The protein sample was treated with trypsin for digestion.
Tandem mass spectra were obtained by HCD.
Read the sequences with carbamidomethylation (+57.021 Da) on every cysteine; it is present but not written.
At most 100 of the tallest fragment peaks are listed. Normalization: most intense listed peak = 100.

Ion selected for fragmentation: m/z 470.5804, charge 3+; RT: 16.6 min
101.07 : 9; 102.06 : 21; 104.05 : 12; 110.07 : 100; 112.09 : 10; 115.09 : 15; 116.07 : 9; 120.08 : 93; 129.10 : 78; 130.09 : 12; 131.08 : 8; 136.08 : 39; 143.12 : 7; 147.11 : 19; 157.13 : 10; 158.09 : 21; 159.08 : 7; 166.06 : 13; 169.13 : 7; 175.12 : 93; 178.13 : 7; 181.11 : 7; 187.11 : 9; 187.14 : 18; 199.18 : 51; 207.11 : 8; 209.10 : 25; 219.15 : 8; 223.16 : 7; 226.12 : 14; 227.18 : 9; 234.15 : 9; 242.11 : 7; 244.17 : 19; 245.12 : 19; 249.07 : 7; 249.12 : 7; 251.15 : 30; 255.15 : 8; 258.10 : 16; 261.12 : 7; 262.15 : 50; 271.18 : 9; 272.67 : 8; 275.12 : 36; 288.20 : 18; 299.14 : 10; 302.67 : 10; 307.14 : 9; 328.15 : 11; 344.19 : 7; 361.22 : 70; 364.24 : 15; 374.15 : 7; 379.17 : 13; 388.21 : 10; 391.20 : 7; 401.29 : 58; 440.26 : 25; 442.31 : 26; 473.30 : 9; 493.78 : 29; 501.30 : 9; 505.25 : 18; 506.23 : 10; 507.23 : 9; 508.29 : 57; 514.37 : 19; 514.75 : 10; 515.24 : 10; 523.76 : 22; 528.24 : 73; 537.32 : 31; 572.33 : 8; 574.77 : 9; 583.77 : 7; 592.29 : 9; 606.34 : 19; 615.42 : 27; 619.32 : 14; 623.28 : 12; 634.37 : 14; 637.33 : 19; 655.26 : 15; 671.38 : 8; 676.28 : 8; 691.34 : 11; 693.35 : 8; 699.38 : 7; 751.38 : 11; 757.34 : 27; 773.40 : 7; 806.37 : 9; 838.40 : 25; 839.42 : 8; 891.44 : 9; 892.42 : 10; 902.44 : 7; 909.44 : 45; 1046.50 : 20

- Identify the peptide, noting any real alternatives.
  ILHHASNEFVSR
Estimated confidence: very high
Other possibilities: -

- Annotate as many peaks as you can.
  immonium E (102.06), immonium H (110.07), immonium R-NH3 (112.09), immonium F (120.08), int. AS-CO (131.08), y1-NH3 (158.09), int. AS (159.08), y1 (175.12), y3++ (181.11), int. VS (187.11), a2 (199.18), int. HA (209.10), b2 (227.18), y2-NH3 (245.12), b4++ (251.15), y2 (262.15), int. HH (275.12), y3-NH3 (344.19), y3 (361.22), b3 (364.24), int. LHH (388.21), a4 (473.30), b4 (501.30), y4 (508.29), y9-H2O++ (514.75), y9-NH3++ (515.24), y9++ (523.76), b5 (572.33), y10-NH3++ (583.77), y10++ (592.29), y5-H2O (619.32), y5 (637.33), y6 (751.38), b7 (773.40), y7 (838.40), y8-H2O (891.44), y8-NH3 (892.42), b8 (902.44), y8 (909.44), y9 (1046.50)